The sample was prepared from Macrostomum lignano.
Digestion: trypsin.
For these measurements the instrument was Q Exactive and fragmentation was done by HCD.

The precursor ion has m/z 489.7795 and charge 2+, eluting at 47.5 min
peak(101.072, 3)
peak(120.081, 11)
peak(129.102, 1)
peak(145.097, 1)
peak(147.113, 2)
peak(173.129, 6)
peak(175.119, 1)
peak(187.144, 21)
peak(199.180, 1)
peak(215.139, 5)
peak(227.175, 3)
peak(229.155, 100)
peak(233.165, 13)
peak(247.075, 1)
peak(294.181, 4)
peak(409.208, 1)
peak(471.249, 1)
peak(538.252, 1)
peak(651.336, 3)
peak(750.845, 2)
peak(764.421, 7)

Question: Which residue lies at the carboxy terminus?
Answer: The residue is lysine (K).

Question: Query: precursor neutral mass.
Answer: The m/z less the proton mass (1.00728), all multiplied by 2, is 977.544 Da.

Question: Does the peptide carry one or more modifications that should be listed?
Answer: No modifications to list.

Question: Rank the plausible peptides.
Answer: TLLLEDFK [very strong, 99%]

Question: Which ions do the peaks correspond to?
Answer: [(187.14, "a(2)+"), (120.08, "immonium F"), (764.42, "y(6)+"), (215.14, "b(2)+"), (294.18, "y(2)+"), (651.34, "y(5)+"), (147.11, "y(1)+"), (129.10, "y(1)-H2O+"), (409.21, "y(3)+"), (538.25, "y(4)+"), (471.25, "internal LLED")]

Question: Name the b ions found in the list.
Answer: b2.